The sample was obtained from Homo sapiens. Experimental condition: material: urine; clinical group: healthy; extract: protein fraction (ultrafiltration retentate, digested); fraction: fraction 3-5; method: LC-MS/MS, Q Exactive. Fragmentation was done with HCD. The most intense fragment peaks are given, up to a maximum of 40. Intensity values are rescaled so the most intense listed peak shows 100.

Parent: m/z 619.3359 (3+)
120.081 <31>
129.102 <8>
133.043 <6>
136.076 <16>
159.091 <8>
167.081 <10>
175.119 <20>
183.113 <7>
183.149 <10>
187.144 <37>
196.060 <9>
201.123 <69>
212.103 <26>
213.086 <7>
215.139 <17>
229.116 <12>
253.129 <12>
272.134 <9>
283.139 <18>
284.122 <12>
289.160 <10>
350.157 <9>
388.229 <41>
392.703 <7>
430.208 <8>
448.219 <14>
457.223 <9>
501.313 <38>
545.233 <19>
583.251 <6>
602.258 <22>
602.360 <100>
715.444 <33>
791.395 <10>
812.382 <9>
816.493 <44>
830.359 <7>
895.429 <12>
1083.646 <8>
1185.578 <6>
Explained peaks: y5 = 602.360, a2 = 201.123, y7 = 816.493, y3 = 388.229, y4 = 501.313, internal IT-28 = 187.144, y6 = 715.444, immonium F = 120.081, internal PN = 212.103, internal PNAFDG = 602.258, y1 = 175.119, internal PNAFD = 545.233, internal PNA = 283.139, internal IT = 215.139, b2 = 229.116, y2 = 289.160, y2-17 = 272.134, internal PNAF = 430.208, y10 = 1083.646, b8 = 830.359
Match: DLPNAFDGPITITIVNR (0.99)
Elemental formula: C83H134N22O26
Calculated mass: 1854.9840 Da
Precursor error: +1.0 ppm
Intensity explained: 75%
Bonds covered: 10 of 16
Neutral mass: 1854.986 Da
Order not shown by the fragments: D1-L2, P3-D7, P9-I10